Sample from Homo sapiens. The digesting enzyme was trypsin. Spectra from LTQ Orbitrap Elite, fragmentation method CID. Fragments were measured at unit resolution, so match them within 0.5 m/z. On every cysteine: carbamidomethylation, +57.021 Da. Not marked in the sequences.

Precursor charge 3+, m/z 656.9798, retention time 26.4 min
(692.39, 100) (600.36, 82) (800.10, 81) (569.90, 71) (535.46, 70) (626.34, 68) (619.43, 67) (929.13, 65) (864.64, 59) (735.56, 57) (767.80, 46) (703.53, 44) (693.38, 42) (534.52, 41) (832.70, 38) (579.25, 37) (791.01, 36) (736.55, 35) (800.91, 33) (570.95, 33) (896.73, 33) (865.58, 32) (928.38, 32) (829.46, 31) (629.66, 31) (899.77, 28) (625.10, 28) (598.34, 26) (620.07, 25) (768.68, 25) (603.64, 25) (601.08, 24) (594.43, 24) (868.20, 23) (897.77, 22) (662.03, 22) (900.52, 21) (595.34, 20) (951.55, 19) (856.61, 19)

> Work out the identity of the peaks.
y6 = 692.39, y7 +H = 829.46, y9++ +TH = 534.52, y10++ +A = 569.90, y11++ +L = 626.34, y12++ +A = 662.03, y13++ +M[Oxidation] = 735.56, y14++ +E = 800.10, y15++ +E = 864.64, y16++ +A = 899.77, y17++ +G = 928.38, y6 iso1 = 693.38

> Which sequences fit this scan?
LGAEEM[Oxidation]ALATHHPSAFDR - secure